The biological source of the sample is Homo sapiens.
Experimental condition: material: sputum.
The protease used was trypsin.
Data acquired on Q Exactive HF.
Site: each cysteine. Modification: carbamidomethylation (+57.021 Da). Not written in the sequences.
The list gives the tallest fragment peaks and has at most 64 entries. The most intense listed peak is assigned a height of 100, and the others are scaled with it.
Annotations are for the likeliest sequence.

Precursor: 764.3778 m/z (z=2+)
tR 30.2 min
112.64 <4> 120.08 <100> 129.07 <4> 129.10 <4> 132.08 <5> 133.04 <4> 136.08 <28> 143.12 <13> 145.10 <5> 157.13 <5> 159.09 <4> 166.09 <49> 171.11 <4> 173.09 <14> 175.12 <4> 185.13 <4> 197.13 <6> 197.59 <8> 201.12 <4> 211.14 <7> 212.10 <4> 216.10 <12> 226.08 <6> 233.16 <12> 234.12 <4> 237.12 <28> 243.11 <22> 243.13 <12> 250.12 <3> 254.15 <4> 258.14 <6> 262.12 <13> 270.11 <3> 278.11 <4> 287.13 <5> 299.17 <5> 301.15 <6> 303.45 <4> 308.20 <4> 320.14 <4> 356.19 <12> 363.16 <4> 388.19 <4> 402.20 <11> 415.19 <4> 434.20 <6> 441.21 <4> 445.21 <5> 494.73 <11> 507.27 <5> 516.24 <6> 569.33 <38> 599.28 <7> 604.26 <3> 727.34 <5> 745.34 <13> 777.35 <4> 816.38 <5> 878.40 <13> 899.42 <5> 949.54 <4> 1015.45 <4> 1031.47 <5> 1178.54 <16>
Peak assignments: 166.09 (y1), 237.12 (y2), 173.09 (b2), 301.15 (b3), 402.20 (b4), 745.34 (b8), 816.38 (b9), 1031.47 (b11), 1178.54 (b12), 441.21 (b5-H2O), 599.28 (b7-H2O), 727.34 (b8-H2O), 899.42 (b10-H2O), 145.10 (a2), 157.13 (internal-IA-CO), 185.13 (internal-IA), 216.10 (internal-TN), 234.12 (internal-NF-CO), 262.12 (internal-NF), 287.13 (internal-QTG), 363.16 (internal-TNF), 415.19 (internal-QATN), 434.20 (internal-ATNF), 120.08 (imm. F)
Interpretation: TAQTGSAQATNFIAF [0.99]
Formula: C67H102N18O23
Precursor mass error: +3.0 ppm
Matched intensity: 52%
Bond coverage: 9 of 14
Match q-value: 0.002
Taxon: Homo sapiens
Observed mass: 1526.741 Da
Peptide ends: one end was not made by the enzyme